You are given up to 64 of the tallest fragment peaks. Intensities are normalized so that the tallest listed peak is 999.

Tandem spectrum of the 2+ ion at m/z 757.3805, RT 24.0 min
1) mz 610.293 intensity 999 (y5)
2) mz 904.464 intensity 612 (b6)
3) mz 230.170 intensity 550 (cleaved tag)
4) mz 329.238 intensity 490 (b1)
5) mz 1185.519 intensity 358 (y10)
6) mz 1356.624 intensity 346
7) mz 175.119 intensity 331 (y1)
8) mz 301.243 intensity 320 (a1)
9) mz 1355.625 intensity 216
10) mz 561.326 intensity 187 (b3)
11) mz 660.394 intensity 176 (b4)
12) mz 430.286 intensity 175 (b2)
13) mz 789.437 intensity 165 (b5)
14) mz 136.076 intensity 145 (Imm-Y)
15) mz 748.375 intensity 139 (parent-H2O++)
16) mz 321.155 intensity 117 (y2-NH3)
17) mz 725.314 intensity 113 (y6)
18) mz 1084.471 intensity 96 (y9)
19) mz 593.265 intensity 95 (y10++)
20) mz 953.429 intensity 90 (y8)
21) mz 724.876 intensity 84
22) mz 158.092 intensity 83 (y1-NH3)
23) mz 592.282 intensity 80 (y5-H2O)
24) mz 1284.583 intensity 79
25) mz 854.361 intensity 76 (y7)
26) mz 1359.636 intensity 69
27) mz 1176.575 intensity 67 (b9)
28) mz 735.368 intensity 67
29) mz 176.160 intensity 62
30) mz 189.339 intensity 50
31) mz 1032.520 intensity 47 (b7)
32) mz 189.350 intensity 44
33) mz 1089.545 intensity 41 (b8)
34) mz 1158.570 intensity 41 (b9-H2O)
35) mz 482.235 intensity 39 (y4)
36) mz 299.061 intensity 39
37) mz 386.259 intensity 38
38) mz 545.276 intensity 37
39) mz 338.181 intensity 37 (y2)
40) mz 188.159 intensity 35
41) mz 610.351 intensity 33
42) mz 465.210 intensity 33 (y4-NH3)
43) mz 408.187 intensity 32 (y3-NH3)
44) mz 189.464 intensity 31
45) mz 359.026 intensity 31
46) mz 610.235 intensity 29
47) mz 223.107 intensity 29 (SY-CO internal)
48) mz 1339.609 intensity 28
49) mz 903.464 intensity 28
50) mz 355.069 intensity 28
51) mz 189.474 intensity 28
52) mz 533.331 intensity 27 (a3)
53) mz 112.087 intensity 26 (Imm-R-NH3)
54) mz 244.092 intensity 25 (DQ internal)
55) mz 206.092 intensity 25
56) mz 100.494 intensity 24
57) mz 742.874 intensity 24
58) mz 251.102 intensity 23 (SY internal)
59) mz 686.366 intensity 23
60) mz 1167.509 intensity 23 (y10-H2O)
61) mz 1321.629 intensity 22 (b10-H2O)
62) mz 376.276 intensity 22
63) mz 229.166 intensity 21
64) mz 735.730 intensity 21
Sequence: [+229.1629]-VTMVEDQGSYR - almost certain, 99%
Formula: C61[13C]4H105N16[15N]O22S | Monoisotopic mass: 1512.7445 Da | Precursor mass error: +1.3 ppm | Share of listed intensity explained: 79% | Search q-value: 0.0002 | Species: Oceanidesulfovibrio marinus | Precursor neutral mass: 1512.746 Da

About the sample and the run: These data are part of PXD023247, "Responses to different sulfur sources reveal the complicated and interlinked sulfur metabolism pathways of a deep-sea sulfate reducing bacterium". This sample is of Oceanidesulfovibrio marinus origin. Sample details: run type: fraction series; strain: CS1; material: cells. Cleavage enzyme: trypsin. Instrument: Q Exactive Plus (fragmentation by HCD).